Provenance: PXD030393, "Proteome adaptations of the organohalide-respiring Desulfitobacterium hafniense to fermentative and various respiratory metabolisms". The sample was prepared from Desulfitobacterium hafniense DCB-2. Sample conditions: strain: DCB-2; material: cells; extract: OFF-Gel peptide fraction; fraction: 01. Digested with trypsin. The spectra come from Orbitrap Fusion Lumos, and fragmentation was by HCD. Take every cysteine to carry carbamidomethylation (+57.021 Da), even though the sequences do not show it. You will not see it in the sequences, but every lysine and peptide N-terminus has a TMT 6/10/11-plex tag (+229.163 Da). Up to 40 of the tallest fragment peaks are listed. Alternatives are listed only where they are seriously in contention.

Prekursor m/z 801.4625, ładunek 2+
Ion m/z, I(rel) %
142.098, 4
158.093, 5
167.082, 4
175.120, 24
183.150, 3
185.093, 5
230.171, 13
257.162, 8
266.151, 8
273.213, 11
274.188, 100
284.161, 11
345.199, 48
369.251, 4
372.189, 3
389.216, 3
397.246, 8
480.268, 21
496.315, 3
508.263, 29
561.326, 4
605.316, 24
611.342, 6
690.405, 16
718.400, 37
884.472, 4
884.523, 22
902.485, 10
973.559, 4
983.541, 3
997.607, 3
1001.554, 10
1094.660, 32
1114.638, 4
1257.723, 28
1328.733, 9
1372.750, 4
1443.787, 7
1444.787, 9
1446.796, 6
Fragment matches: y1 +R = 175.120 | y2 +V = 274.188 | y3 +D = 389.216 | y8 = 884.523 | y9 +I = 997.607 | y10 +P = 1094.660 | y11 +Y = 1257.723 | b1 +D = 345.199 | b2 +Y = 508.263 | b3 +P = 605.316 | b4 +I = 718.400 | b6 +PS = 902.485 | b7 +V = 1001.554 | b8 +I = 1114.638 | b10 +VD = 1328.733 | y1-NH3 = 158.093 | y2-NH3 = 257.162 | y3-NH3 = 372.189 | b6-H2O = 884.472 | b7-H2O = 983.541 | a2 = 480.268 | a4 = 690.405 | a7 = 973.559 | internal-PS-H2O = 167.082 | internal-PS = 185.093 | internal-PSV-H2O = 266.151 | internal-PSV = 284.161 | internal-IPSV = 397.246 | internal-PSVIV = 496.315 | internal-PSVIVD = 611.342 | intact tag = 230.171
Possible peptides:
* DYPIPSVIVDVR (99%)
Monoisotopic mass: 1600.9027 Da | Precursor error: +4.8 ppm | Share of listed intensity explained: 91% | Bonds covered: 10 of 11 | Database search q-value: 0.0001 | From protein: CheC, inhibitor of MCP methylation / FliN fusion protein (Dhaf_4142, B8FTQ8) | Protein's organism: Desulfitobacterium hafniense | Observed mass: 1600.910 Da | Order not fixed by the main ion series: P5-S6